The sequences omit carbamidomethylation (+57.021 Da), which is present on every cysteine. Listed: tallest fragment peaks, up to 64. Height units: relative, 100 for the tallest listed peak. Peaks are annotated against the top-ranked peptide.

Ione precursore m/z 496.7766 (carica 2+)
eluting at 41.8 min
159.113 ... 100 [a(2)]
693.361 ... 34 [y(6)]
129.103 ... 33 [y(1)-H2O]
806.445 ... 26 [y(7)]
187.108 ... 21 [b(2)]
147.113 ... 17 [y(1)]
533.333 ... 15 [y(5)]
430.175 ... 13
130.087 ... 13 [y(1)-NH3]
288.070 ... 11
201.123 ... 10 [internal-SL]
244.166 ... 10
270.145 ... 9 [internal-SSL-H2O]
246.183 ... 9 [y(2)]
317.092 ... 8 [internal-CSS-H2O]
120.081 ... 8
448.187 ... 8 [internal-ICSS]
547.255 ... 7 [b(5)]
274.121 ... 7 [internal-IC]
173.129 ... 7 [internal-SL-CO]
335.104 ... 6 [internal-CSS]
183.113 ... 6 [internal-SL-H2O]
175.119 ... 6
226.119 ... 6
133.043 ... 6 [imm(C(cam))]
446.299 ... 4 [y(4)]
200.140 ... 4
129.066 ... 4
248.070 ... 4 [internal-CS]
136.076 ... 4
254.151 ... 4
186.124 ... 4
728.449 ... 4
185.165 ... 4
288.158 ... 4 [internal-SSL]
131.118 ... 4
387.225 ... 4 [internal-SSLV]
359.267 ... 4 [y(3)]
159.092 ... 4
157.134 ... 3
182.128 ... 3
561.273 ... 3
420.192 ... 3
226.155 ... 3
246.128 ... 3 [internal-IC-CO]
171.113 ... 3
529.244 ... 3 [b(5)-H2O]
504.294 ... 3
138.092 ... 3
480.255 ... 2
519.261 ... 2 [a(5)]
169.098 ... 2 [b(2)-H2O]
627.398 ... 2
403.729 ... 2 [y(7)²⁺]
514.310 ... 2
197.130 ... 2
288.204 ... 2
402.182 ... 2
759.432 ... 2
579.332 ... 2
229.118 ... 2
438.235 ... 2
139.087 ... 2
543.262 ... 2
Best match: SVICSSLVK - almost certain, 99%
Elemental formula: C42H77N11O14S
Explained intensity: 73%
Cleavages seen: 7 of 8
Neutral mass: 991.539 Da

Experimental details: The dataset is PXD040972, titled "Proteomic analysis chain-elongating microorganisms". Sample conditions: organism: Clostridium kluyveri-dominated enrichment culture; material: cell pellet; medium: mineral medium. The proteins underwent trypsin digestion. Instrument: Q Exactive; fragmentation: HCD.